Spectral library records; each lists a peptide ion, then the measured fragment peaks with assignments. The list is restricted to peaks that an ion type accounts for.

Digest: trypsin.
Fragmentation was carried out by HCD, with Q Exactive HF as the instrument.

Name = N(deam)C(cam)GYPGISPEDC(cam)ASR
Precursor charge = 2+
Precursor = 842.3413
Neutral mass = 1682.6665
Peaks
peak_mz = 155.08 | rel_int = 0.03 | label = int PG
peak_mz = 248.07 | rel_int = 0.05 | label = a2
peak_mz = 276.06 | rel_int = 0.11 | label = b2
peak_mz = 333.08 | rel_int = 0.24 | label = b3
peak_mz = 468.15 | rel_int = 0.20 | label = a4
peak_mz = 493.21 | rel_int = 0.07 | label = y4
peak_mz = 496.15 | rel_int = 0.08 | label = b4
peak_mz = 594.77 | rel_int = 0.28 | label = y11 2+
peak_mz = 608.24 | rel_int = 0.03 | label = y5
peak_mz = 650.22 | rel_int = 0.03 | label = b6
peak_mz = 676.29 | rel_int = 0.02 | label = y12 2+
peak_mz = 763.31 | rel_int = 0.03 | label = b7
peak_mz = 834.34 | rel_int = 0.18 | label = y7
peak_mz = 921.37 | rel_int = 0.27 | label = y8
peak_mz = 1034.46 | rel_int = 0.05 | label = y9
peak_mz = 1188.53 | rel_int = 1.00 | label = y11
peak_mz = 1408.60 | rel_int = 0.05 | label = y13
Match confidence: 99%

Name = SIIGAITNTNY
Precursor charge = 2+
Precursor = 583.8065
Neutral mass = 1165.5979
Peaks
peak_mz = 86.10 | rel_int = 0.52 | label = L/I immonium
peak_mz = 87.06 | rel_int = 0.10 | label = N immonium
peak_mz = 136.08 | rel_int = 0.58 | label = Y immonium
peak_mz = 171.11 | rel_int = 0.05 | label = int IG
peak_mz = 173.13 | rel_int = 1.00 | label = a2
peak_mz = 182.08 | rel_int = 0.31 | label = y1
peak_mz = 201.12 | rel_int = 0.60 | label = b2
peak_mz = 215.14 | rel_int = 0.06 | label = int IT
peak_mz = 216.10 | rel_int = 0.29 | label = int TN
peak_mz = 242.15 | rel_int = 0.15 | label = int IGA
peak_mz = 279.10 | rel_int = 0.11 | label = y2-NH3
peak_mz = 296.12 | rel_int = 0.13 | label = y2
peak_mz = 296.20 | rel_int = 0.03 | label = b3-H2O
peak_mz = 311.17 | rel_int = 0.11 | label = int ITN-H2O
peak_mz = 314.21 | rel_int = 0.08 | label = b3
peak_mz = 317.15 | rel_int = 0.05 | label = int TNT
peak_mz = 329.18 | rel_int = 0.08 | label = int ITN
peak_mz = 343.20 | rel_int = 0.06 | label = int GAIT
peak_mz = 353.22 | rel_int = 0.08 | label = b4-H2O
peak_mz = 355.23 | rel_int = 0.07 | label = int IIGA
peak_mz = 371.23 | rel_int = 0.06 | label = b4
peak_mz = 380.14 | rel_int = 0.08 | label = y3-NH3
peak_mz = 397.17 | rel_int = 0.06 | label = y3
peak_mz = 414.27 | rel_int = 0.06 | label = a5
peak_mz = 424.25 | rel_int = 0.21 | label = b5-H2O
peak_mz = 431.19 | rel_int = 0.03 | label = int TNTN
peak_mz = 442.26 | rel_int = 0.18 | label = b5
peak_mz = 537.33 | rel_int = 0.06 | label = b6-H2O
peak_mz = 555.35 | rel_int = 0.06 | label = b6
peak_mz = 594.25 | rel_int = 0.09 | label = y5-H2O
peak_mz = 595.23 | rel_int = 0.10 | label = y5-NH3
peak_mz = 638.38 | rel_int = 0.04 | label = b7-H2O
Match confidence: 99%

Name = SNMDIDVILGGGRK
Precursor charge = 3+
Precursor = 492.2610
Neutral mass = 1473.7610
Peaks
peak_mz = 104.05 | rel_int = 0.07 | label = M immonium
peak_mz = 115.05 | rel_int = 0.11 | label = int GG
peak_mz = 185.06 | rel_int = 0.12 | label = b2-NH3
peak_mz = 201.12 | rel_int = 0.17 | label = int DI-CO
peak_mz = 202.08 | rel_int = 0.44 | label = b2
peak_mz = 215.10 | rel_int = 0.08 | label = int DV
peak_mz = 229.12 | rel_int = 0.11 | label = int DI
peak_mz = 294.18 | rel_int = 0.07 | label = y6 2+
peak_mz = 316.10 | rel_int = 0.18 | label = b3-NH3
peak_mz = 328.19 | rel_int = 0.10 | label = int IDV
peak_mz = 344.14 | rel_int = 0.13 | label = int DID
peak_mz = 431.12 | rel_int = 0.10 | label = b4-NH3
peak_mz = 443.22 | rel_int = 0.07 | label = int DIDV
peak_mz = 474.28 | rel_int = 1.00 | label = y5
peak_mz = 475.18 | rel_int = 0.11 | label = int MDID
peak_mz = 514.32 | rel_int = 0.21 | label = y10 2+
peak_mz = 571.82 | rel_int = 0.12 | label = y11 2+
peak_mz = 587.36 | rel_int = 0.87 | label = y6
peak_mz = 637.34 | rel_int = 0.15 | label = y12 2+
peak_mz = 637.85 | rel_int = 0.20 | label = y12 2+ isotope
peak_mz = 700.44 | rel_int = 0.47 | label = y7
peak_mz = 775.33 | rel_int = 0.09 | label = b7
peak_mz = 799.51 | rel_int = 0.10 | label = y8
peak_mz = 914.54 | rel_int = 0.29 | label = y9
peak_mz = 1027.62 | rel_int = 0.06 | label = y10
Match confidence: 99%